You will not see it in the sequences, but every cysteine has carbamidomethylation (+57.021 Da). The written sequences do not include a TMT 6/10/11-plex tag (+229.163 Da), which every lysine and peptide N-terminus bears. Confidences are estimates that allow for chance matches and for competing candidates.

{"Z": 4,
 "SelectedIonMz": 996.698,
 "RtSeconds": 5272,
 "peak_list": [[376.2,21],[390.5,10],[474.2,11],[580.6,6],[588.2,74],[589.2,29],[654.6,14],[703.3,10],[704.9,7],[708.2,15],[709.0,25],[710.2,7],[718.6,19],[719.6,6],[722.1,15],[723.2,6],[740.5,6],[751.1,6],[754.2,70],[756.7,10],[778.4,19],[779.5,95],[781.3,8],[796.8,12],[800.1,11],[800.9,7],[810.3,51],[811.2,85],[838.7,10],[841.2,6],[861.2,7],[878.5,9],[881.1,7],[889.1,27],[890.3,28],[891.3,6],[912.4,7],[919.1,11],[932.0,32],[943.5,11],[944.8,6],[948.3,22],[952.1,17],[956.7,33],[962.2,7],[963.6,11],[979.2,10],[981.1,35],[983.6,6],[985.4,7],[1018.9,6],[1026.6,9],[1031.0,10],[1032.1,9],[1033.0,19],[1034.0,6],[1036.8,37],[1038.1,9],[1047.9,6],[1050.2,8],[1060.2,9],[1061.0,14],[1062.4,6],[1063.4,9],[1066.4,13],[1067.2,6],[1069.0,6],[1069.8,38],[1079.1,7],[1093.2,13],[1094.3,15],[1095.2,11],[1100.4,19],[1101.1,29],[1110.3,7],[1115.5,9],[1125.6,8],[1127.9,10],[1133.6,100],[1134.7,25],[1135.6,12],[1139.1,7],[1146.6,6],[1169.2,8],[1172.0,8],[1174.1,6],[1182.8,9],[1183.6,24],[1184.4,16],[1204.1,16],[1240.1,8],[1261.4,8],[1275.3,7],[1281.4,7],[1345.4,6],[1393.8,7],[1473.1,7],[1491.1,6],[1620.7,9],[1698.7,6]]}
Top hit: MLPHAPGVQM[Oxidation]QAIPEDAVHEDS[Phospho]GDEDGEDPDK, probability 0.95
Mods: oxidation on M10 and phosphorylation on S22 | Formula: C158[13C]8H258N41[15N]2O64PS2 | Theoretical neutral mass: 3982.7644 Da | Share of listed intensity explained: 44% | Cleavages seen: 13 of 31 | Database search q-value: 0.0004 | Protein match: Histone deacetylase 2 (Hdac2, P70288) | Species: Mus musculus | Observed mass: 3982.763 Da
Ions assigned: {"y(1)": 376.2, "b(5) 2+": 390.5, "b(2)": 474.2, "y(3)": 588.2, "y(3) 13C": 589.2, "b(10) 2+": 654.6, "y(4)": 703.3, "b(11) 2+": 718.6, "b(12) 2+": 754.2, "b(5)": 779.5, "b(13) 2+ or y(13)-H3PO4 2+": 810.3, "b(22)-H3PO4 3+": 861.2, "y(14)-H3PO4 2+": 878.5, "y(16)-H3PO4 2+": 963.6, "b(16) 2+": 981.1, "b(27)-H3PO4 3+": 1018.9, "y(26) 3+ or y(27)-H3PO4 3+": 1036.8, "y(17)-H2O 2+": 1061.0, "b(18) 2+": 1066.4, "y(17) 2+": 1069.8, "y(8)-H2O": 1115.5, "b(19)-H2O 2+ or y(18)-H2O 2+": 1125.6, "y(8)": 1133.6, "y(19)-H2O 2+": 1174.1, "y(19) 2+": 1182.8, "y(21) 2+": 1275.3}

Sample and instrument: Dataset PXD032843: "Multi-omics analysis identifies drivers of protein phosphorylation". Species: Mus musculus. The proteins were cleaved with trypsin. Fragmentation by CID. MS2 resolution: low (0.5 m/z tolerance).